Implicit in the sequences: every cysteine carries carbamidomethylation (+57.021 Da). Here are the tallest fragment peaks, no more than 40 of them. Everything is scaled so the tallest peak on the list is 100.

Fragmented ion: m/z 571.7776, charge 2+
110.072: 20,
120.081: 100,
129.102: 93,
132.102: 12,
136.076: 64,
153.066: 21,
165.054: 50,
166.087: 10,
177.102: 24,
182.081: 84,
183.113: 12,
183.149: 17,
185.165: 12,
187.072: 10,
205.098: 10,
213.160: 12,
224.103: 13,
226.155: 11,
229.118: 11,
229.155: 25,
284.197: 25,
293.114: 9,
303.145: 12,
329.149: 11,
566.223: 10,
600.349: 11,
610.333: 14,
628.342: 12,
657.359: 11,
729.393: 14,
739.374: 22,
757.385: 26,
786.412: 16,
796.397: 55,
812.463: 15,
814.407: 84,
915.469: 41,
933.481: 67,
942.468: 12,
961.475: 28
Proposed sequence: EAGRTIEGFY
Confidence: almost certain
Also possible: none
Mods: none
Formula: C51H75N13O17
Mass error: +0.2 ppm
Cleavages seen: 5 of 9
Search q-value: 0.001
Protein: Bifunctional glyoxylate cycle protein (icl-1, Q10663)
Protein positions: 251-260
Species: Caenorhabditis elegans
Measured neutral mass: 1141.541 Da
Stretches of unproven order: E1-A2, G3-I6
Peak identities:
110.072: 20 [unknown],
120.081: 100 [immonium F],
129.102: 93 [unknown],
132.102: 12 [unknown],
136.076: 64 [immonium Y],
153.066: 21 [unknown],
165.054: 50 [unknown],
166.087: 10 [unknown],
177.102: 24 [internal-GF-CO],
182.081: 84 [y1],
183.113: 12 [unknown],
183.149: 17 [unknown],
185.165: 12 [unknown],
187.072: 10 [internal-EG],
205.098: 10 [internal-GF],
213.160: 12 [unknown],
224.103: 13 [unknown],
226.155: 11 [unknown],
229.118: 11 [unknown],
229.155: 25 [unknown],
284.197: 25 [unknown],
293.114: 9 [unknown],
303.145: 12 [unknown],
329.149: 11 [y2],
566.223: 10 [unknown],
600.349: 11 [a6],
610.333: 14 [b6-H2O],
628.342: 12 [b6],
657.359: 11 [unknown],
729.393: 14 [a7],
739.374: 22 [b7-H2O],
757.385: 26 [b7],
786.412: 16 [a8],
796.397: 55 [b8-H2O],
812.463: 15 [unknown],
814.407: 84 [b8],
915.469: 41 [unknown],
933.481: 67 [a9],
942.468: 12 [y8],
961.475: 28 [b9]

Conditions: organism=Caenorhabditis elegans. Conditions of this sample: strain: syp-4::ha(ie29); gfp::cosa-1(meIs8); genotype: HA-tagged SYP-4, GFP-tagged COSA-1; material: meiotic nuclei from germline; time: young adult (48 hours after L1); medium: peptone-enriched nematode growth medium with E. coli OP50; treatment: bait: anti-HA antibody (SYP-4::HA); extract: anti-HA immunoprecipitation, in-gel digestion. Proteolysis was carried out with chymotrypsin.